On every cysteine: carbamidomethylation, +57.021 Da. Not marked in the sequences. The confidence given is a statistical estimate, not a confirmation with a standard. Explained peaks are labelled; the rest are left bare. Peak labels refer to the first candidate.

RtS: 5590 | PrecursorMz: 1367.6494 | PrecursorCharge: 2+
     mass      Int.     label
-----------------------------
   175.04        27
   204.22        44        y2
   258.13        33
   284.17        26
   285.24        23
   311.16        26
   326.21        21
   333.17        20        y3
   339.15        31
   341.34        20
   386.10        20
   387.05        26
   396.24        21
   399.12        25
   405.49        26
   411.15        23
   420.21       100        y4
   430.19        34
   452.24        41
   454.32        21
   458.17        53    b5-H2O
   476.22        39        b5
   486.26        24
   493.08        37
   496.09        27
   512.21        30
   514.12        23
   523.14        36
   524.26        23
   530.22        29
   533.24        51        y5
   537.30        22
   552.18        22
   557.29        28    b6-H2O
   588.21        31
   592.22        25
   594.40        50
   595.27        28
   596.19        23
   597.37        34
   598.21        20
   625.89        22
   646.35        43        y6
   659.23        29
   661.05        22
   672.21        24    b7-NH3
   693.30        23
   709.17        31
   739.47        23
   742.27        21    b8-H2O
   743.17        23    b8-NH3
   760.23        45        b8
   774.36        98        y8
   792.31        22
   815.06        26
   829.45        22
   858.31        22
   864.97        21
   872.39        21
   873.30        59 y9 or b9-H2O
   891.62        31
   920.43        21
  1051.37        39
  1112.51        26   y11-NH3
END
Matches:
* ATGMDVNAMLSGPMGGDQQVGALISEGK (90%)
Formula: C112H188N32O41S3
Bond coverage: 8 of 27
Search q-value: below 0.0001
Measured neutral mass: 2733.284 Da
Stretches of unproven order: A1-D5, V6-A8, M9-V20, G21-A22, G27-K28

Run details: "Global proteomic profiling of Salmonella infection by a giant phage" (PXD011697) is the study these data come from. The origin of the sample is Salmonella phage SPN3US. Sample conditions: material: cells; medium: M9CA medium with glucose. Digestion: trypsin. The instrument used was Orbitrap Fusion Lumos. Expect fragment mass errors of up to 0.5 m/z.